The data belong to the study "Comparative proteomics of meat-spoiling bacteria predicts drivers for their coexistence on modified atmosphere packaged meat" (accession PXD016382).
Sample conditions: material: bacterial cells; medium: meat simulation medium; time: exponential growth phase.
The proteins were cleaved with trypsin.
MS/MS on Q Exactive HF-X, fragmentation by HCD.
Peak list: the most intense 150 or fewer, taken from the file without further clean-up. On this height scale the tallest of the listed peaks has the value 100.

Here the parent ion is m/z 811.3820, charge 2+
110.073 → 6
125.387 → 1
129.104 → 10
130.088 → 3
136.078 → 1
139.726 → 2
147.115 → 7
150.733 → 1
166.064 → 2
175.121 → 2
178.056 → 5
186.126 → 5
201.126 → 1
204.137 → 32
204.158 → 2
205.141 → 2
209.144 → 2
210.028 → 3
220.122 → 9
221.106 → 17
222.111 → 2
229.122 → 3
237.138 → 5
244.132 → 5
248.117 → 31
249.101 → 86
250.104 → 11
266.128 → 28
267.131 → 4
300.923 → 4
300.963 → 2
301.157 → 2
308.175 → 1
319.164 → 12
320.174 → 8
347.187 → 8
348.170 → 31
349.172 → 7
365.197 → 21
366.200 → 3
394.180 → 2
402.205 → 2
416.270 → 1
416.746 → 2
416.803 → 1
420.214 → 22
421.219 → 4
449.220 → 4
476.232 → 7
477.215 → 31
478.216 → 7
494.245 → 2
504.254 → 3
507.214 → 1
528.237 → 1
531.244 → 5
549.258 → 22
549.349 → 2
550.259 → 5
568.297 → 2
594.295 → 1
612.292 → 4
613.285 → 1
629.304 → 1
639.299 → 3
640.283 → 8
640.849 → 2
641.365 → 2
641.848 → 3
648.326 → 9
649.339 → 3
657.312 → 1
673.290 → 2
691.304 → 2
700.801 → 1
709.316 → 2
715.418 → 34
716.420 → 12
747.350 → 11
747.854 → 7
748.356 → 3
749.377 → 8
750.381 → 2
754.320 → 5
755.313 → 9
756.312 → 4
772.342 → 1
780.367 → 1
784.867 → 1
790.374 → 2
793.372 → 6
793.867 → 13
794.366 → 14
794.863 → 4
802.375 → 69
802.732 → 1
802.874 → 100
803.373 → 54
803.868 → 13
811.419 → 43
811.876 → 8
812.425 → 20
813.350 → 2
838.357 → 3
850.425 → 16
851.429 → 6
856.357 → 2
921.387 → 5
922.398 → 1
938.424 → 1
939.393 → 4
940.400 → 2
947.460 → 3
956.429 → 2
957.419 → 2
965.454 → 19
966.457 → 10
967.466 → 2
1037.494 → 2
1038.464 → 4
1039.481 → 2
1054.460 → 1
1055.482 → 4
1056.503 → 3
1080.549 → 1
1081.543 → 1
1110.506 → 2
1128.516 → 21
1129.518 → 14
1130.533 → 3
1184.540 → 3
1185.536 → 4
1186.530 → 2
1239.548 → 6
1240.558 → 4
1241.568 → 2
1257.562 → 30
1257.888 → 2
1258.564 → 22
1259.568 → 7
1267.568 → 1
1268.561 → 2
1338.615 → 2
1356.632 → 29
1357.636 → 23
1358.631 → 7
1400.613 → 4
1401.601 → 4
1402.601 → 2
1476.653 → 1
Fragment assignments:
147.115 → y(1)
204.137 → y(2)
319.164 → y(3)
420.214 → y(4)
549.258 → y(5)
648.326 → y(6)
749.377 → y(7)
850.425 → y(8)
965.454 → y(9)
1128.516 → y(10)
1257.562 → y(11)
1356.632 → y(12)
747.350 → y(13)++
266.128 → b(2)
365.197 → b(3)
494.245 → b(4)
657.312 → b(5)
772.342 → b(6)
129.104 → y(1)-H2O
130.088 → y(1)-NH3
186.126 → y(2)-H2O
301.157 → y(3)-H2O
402.205 → y(4)-H2O
531.244 → y(5)-H2O
1110.506 → y(10)-H2O
1239.548 → y(11)-H2O
1338.615 → y(12)-H2O
1476.653 → y(13)-NH3
248.117 → b(2)-H2O
249.101 → b(2)-NH3
347.187 → b(3)-H2O
348.170 → b(3)-NH3
476.232 → b(4)-H2O
477.215 → b(4)-NH3
639.299 → b(5)-H2O
640.283 → b(5)-NH3
754.320 → b(6)-H2O
755.313 → b(6)-NH3
856.357 → b(7)-NH3
956.429 → b(8)-H2O
1055.482 → b(9)-H2O
1184.540 → b(10)-H2O
1400.613 → b(12)-H2O
802.375 → p-H2O++
802.874 → p-NH3++
201.126 → TV internal
209.144 → HV-CO internal
229.122 → VE internal
237.138 → HV internal
507.214 → VEYD internal
110.073 → H immonium
136.078 → Y immonium
205.141 → y(2) isotope
250.104 → b(2)-NH3 isotope
267.131 → b(2) isotope
349.172 → b(3)-NH3 isotope
366.200 → b(3) isotope
421.219 → y(4) isotope
478.216 → b(4)-NH3 isotope
550.259 → y(5) isotope
747.854 → y(13)++ isotope
748.356 → y(13)++ 2nd isotope
750.381 → y(7) isotope
756.312 → b(6)-NH3 isotope
803.373 → p-NH3++ isotope
803.868 → p-NH3++ 2nd isotope
851.429 → y(8) isotope
966.457 → y(9) isotope
967.466 → y(9) 2nd isotope
1129.518 → y(10) isotope
1185.536 → b(10)-H2O isotope
1186.530 → b(10)-H2O 2nd isotope
1240.558 → y(11)-H2O isotope
1241.568 → y(11)-H2O 2nd isotope
1258.564 → y(11) isotope
1259.568 → y(11) 2nd isotope
1357.636 → y(12) isotope
1358.631 → y(12) 2nd isotope
Putative IDs: {"QHVEYDTTVETDGK": "almost certain, 99%"}
Mods: none | Calculated monoisotopic mass: 1620.7267 Da | Precursor error: +14.0 ppm | Intensity explained: 76% | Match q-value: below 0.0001 | Order not shown by the fragments: none